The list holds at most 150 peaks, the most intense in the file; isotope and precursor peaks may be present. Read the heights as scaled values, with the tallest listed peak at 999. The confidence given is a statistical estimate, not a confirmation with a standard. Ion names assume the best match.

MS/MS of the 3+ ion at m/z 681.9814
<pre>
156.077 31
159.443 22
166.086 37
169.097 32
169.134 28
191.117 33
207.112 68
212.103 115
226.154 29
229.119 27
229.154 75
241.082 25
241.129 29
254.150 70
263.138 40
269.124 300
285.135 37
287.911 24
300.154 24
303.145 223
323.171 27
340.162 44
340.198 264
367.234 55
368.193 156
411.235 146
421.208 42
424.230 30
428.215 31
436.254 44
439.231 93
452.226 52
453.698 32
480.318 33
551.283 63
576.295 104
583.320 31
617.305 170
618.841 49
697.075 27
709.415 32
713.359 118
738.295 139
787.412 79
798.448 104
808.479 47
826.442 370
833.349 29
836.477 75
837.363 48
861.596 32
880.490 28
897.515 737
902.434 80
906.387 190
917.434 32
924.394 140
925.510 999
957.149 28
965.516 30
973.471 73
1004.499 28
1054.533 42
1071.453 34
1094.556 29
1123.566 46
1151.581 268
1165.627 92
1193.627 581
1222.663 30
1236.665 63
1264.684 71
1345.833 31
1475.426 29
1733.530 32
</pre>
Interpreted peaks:
y2	303.145
b8-H2O	906.387
y5	617.305
b8	924.394
b6	738.295
y6-NH3	713.359
y8	902.434
y7	787.412
y9	973.471
b7	837.363
b3	421.208
y1	166.086
y2-H2O	285.135
b8-H2O(2+)	453.698
y5-H2O(2+)	300.154
Proposed sequence: KYESDDVSFADGISNIHF
Confidence: 99%
Mods: none | Formula: C91H130N22O32 | Calculated mass: 2042.9222 Da | Intensity explained: 19% | Backbone bonds with an ion: 10 of 17 | Protein: UDP-glucuronosyltransferase (ugt-26, H2KYQ0) | Protein's organism: Caenorhabditis elegans | Residues whose order the peaks leave open: K1-E3, S4-D6, G12-I13, S14-I16

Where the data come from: Organism of origin: Caenorhabditis elegans. Proteolysis: chymotrypsin.